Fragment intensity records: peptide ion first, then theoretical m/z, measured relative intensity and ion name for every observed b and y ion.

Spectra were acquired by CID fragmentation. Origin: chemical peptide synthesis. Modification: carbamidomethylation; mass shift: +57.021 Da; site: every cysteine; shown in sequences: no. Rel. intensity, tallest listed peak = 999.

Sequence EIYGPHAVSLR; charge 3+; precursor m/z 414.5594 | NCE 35
175.119 : 25 [y1]
188.121 : 3 [y3^2]
237.655 : 4 [y4^2]
243.134 : 17 [b2]
273.174 : 7 [y5^2]
288.203 : 10 [y2]
341.703 : 550 [y6^2]
375.235 : 151 [y3]
384.687 : 4 [b7^2]
390.230 : 459 [y7^2]
406.197 : 22 [b3]
418.741 : 999 [y8^2]
434.222 : 20 [b8^2]
463.219 : 8 [b4]
474.303 : 201 [y4]
477.738 : 2 [b9^2]
500.272 : 460 [y9^2]
534.280 : 2 [b10^2]
545.341 : 264 [y5]
556.814 : 21 [y10^2]
560.271 : 3 [b5]
682.399 : 41 [y6]
779.452 : 3 [y7]

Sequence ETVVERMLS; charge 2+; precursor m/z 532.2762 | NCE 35
219.134 : 97 [y2]
231.098 : 59 [b2]
318.163 : 5 [y5^2]
330.166 : 82 [b3]
350.174 : 74 [y3]
357.693 : 11 [b6^2]
367.697 : 72 [y6^2]
417.231 : 104 [y7^2]
423.213 : 128 [b7^2]
429.234 : 92 [b4]
467.755 : 28 [y8^2]
479.755 : 999 [b8^2]
506.276 : 355 [y4]
558.277 : 26 [b5]
635.318 : 681 [y5]
714.378 : 72 [b6]
734.387 : 437 [y6]
833.455 : 192 [y7]
845.419 : 222 [b7]
934.503 : 4 [y8]
958.503 : 75 [b8]

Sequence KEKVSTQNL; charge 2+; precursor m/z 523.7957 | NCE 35
243.158 : 34 [b4^2]
246.145 : 194 [y2]
258.145 : 101 [b2]
286.674 : 2 [b5^2]
337.198 : 10 [b6^2]
374.203 : 132 [y3]
386.240 : 167 [b3]
395.227 : 23 [y7^2]
401.227 : 76 [b7^2]
458.248 : 999 [b8^2]
475.251 : 173 [y4]
485.308 : 407 [b4]
562.283 : 168 [y5]
572.340 : 164 [b5]
661.352 : 149 [y6]
673.388 : 130 [b6]
789.446 : 256 [y7]
801.446 : 626 [b7]
915.489 : 32 [b8]
918.489 : 515 [y8]

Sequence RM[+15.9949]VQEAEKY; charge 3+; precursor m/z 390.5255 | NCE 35
152.576 : 6 [b2^2]
182.081 : 99 [y1]
202.110 : 23 [b3^2]
220.113 : 5 [y3^2]
255.632 : 85 [y4^2]
266.139 : 622 [b4^2]
304.144 : 91 [b2]
310.176 : 57 [y2]
320.153 : 35 [y5^2]
330.660 : 415 [b5^2]
366.179 : 357 [b6^2]
384.182 : 999 [y6^2]
403.212 : 293 [b3]
430.700 : 48 [b7^2]
433.716 : 22 [y7^2]
439.219 : 320 [y3]
494.748 : 144 [b8^2]
507.234 : 19 [y8^2]
510.256 : 446 [y4]
531.271 : 117 [b4]
639.298 : 495 [y5]
660.313 : 85 [b5]
731.350 : 9 [b6]
767.357 : 4 [y6]
860.393 : 18 [b7]
866.425 : 1 [y7]

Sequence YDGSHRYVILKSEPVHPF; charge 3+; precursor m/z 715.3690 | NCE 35
250.137 : 1 [y4^2]
263.139 : 129 [y2]
279.098 : 5 [b2]
336.119 : 6 [b3]
358.659 : 2 [b6^2]
363.184 : 1 [y6^2]
400.198 : 12 [y3]
406.701 : 1 [y7^2]
423.151 : 3 [b4]
440.191 : 8 [b7^2]
470.748 : 14 [y8^2]
489.725 : 71 [b8^2]
499.266 : 3 [y4]
527.290 : 14 [y9^2]
546.267 : 116 [b9^2]
560.210 : 10 [b5]
583.832 : 17 [y10^2]
596.319 : 56 [y5]
602.809 : 97 [b10^2]
633.366 : 83 [y11^2]
666.857 : 106 [b11^2]
710.373 : 1 [b12^2]
725.362 : 8 [y6]
774.894 : 89 [b13^2]
812.394 : 143 [y7]
823.420 : 8 [b14^2]
861.478 : 15 [y14^2]
872.954 : 83 [b15^2]
879.374 : 10 [b7]
933.505 : 24 [y16^2]
940.489 : 50 [y8]
941.484 : 999 [b16^2]
978.443 : 45 [b8]
991.018 : 13 [y17^2]
1053.573 : 21 [y9]
1091.527 : 65 [b9]
1166.657 : 13 [y10]
1204.611 : 73 [b10]
1265.725 : 1 [y11]
1332.706 : 4 [b11]
1548.781 : 1 [b13]

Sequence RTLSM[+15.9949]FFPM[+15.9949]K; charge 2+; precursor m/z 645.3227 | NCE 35
258.156 : 21 [b2]
294.148 : 43 [y2]
303.157 : 6 [b5^2]
343.173 : 13 [y5^2]
371.240 : 17 [b3]
376.692 : 10 [b6^2]
391.201 : 424 [y3]
416.690 : 5 [y6^2]
450.226 : 24 [b7^2]
458.272 : 14 [b4]
460.206 : 9 [y7^2]
498.752 : 66 [b8^2]
538.269 : 57 [y4]
567.272 : 34 [y9^2]
572.270 : 157 [b9^2]
605.308 : 123 [b5]
685.338 : 20 [y5]
752.376 : 105 [b6]
832.373 : 19 [y6]
899.444 : 999 [b7]
919.405 : 19 [y7]
996.497 : 18 [b8]
1032.489 : 5 [y8]
1133.537 : 21 [y9]
1143.533 : 150 [b9]

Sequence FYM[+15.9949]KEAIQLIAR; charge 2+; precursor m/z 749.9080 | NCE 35
246.156 : 101 [y2]
311.139 : 70 [b2]
357.237 : 4 [y6^2]
359.240 : 98 [y3]
392.756 : 5 [y7^2]
450.220 : 5 [b7^2]
457.277 : 5 [y8^2]
458.174 : 169 [b3]
472.324 : 160 [y4]
514.250 : 6 [b8^2]
521.324 : 55 [y9^2]
586.269 : 147 [b4]
594.842 : 601 [y10^2]
600.383 : 397 [y5]
662.852 : 8 [b11^2]
676.374 : 209 [y11^2]
713.467 : 369 [y6]
715.312 : 190 [b5]
784.504 : 747 [y7]
786.349 : 159 [b6]
899.433 : 171 [b7]
913.547 : 999 [y8]
1027.492 : 48 [b8]
1041.641 : 532 [y9]
1140.576 : 60 [b9]
1188.677 : 95 [y10]
1253.660 : 113 [b10]
1324.697 : 56 [b11]
1351.740 : 4 [y11]

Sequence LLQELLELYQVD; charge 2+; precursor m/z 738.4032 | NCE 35
227.175 : 12 [b2]
233.113 : 23 [y2]
355.234 : 18 [b3]
361.172 : 77 [y3]
484.277 : 39 [b4]
524.235 : 230 [y4]
597.361 : 180 [b5]
637.319 : 304 [y5]
710.445 : 999 [b6]
766.362 : 735 [y6]
839.487 : 287 [b7]
879.446 : 193 [y7]
952.571 : 279 [b8]
992.530 : 55 [y8]
1115.635 : 228 [b9]
1121.573 : 36 [y9]
1243.693 : 166 [b10]
1249.631 : 21 [y10]
1342.762 : 4 [b11]
1362.715 : 10 [y11]

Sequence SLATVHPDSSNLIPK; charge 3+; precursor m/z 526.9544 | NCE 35
179.128 : 1 [y3^2]
201.123 : 72 [b2]
244.166 : 31 [y2]
272.160 : 13 [b3]
292.692 : 4 [y5^2]
305.171 : 2 [b6^2]
336.208 : 5 [y6^2]
357.250 : 10 [y3]
373.208 : 15 [b4]
411.211 : 14 [b8^2]
437.237 : 7 [y8^2]
470.334 : 192 [y4]
472.277 : 10 [b5]
485.764 : 30 [y9^2]
498.243 : 37 [b10^2]
554.293 : 18 [y10^2]
555.265 : 10 [b11^2]
584.377 : 10 [y5]
603.828 : 32 [y11^2]
609.336 : 10 [b6]
611.807 : 9 [b12^2]
654.351 : 97 [y12^2]
668.349 : 47 [b13^2]
671.409 : 7 [y6]
689.870 : 999 [y13^2]
706.388 : 12 [b7]
716.875 : 24 [b14^2]
746.412 : 10 [y14^2]
758.441 : 4 [y7]
821.415 : 8 [b8]
908.447 : 2 [b9]
970.520 : 10 [y9]
1107.579 : 1 [y10]
1222.606 : 1 [b12]

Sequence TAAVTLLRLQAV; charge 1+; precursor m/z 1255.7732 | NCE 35
444.245 : 30 [b5]
557.329 : 179 [b6]
586.367 : 115 [y5]
670.413 : 150 [b7]
699.451 : 156 [y6]
812.535 : 188 [y7]
826.515 : 987 [b8]
913.583 : 174 [y8]
939.599 : 211 [b9]
1012.651 : 137 [y9]
1067.657 : 482 [b10]
1083.688 : 84 [y10]
1138.694 : 999 [b11]
1154.726 : 263 [y11]